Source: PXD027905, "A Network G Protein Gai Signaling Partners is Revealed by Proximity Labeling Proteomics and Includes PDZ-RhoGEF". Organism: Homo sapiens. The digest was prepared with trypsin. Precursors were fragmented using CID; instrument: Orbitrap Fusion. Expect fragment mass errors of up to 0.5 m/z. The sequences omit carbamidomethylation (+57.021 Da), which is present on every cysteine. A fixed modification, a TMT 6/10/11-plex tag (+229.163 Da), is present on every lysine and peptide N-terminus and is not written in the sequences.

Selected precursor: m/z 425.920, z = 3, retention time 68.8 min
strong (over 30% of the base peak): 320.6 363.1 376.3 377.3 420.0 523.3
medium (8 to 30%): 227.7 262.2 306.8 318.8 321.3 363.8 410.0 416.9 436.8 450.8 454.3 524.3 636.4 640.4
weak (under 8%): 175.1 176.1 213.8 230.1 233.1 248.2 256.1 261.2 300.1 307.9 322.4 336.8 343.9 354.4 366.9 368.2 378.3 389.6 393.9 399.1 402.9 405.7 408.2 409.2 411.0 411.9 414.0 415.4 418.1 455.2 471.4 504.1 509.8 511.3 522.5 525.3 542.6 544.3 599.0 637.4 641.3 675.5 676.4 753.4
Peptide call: SHGEIFK
Estimated probability: 99%
Modifications: only the fixed ones | Formula: C53[13C]8H96N12[15N]2O15 | Explained intensity: 65% | Bond coverage: 5 of 6 | Source protein: Protein EVI2A (EVI2A, P22794) | Species: Homo sapiens | Measured neutral mass: 1274.738 Da | Order not shown by the fragments: S1-H2
Assigned peaks: 377.3 (b5++); 523.3 (y2+); 320.6 (b4++ or y6+++); 376.3 (y1+); 420.0 (precursor-H2O+++); 524.3 (y2+ M+1); 640.4 (b4+); 636.4 (y3+); 454.3 (b2+); 318.8 (y3++); 450.8 (b6++); 262.2 (y2++); 227.7 (b2++); 641.3 (b4+ M+1); 637.4 (y3+ M+1); 753.4 (b5+); 511.3 (b3+); 455.2 (b2+ M+1); 411.9 (y5++)